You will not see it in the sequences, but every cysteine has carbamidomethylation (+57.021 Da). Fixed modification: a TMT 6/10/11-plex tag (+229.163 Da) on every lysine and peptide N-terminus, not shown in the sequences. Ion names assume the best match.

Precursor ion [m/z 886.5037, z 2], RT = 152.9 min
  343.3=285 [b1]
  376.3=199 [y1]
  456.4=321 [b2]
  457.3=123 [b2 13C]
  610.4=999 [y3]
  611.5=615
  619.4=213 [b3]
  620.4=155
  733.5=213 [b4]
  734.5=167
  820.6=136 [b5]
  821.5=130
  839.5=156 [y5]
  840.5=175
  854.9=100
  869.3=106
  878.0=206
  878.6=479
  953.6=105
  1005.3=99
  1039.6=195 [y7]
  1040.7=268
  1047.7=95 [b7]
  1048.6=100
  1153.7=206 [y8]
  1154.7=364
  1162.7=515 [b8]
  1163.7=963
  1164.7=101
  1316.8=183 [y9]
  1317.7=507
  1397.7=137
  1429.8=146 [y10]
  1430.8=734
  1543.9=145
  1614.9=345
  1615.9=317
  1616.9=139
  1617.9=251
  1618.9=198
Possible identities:
1. ILYNSLNDSFK (99%)
Modifications: only the fixed ones | Monoisotopic mass: 1770.9922 Da | Explained intensity: 37% | Bonds covered: 9 of 10 | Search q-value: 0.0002 | Taxon: Homo sapiens | Neutral mass: 1770.993 Da | Residues the ladder does not order: S9-F10

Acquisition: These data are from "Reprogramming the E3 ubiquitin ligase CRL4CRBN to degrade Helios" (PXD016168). The biological material was derived from Homo sapiens. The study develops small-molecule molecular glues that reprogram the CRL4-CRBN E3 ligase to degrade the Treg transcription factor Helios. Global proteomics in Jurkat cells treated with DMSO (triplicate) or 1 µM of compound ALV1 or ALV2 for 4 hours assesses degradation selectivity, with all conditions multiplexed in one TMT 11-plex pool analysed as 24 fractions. Recorded for this sample: run type: fraction series; strain: Jurkat; material: cells; health: T-cell acute lymphoblastic leukemia cell line; time: 4 hours; tmt channels: vehicle (DMSO) x3, ALV1 1 µM, ALV2 1 µM; fraction: 24. Digestion protease: trypsin. Fragmentation was carried out by CID, with Orbitrap Fusion Lumos as the instrument. Low-resolution MS/MS; allow 0.5 m/z on fragment masses.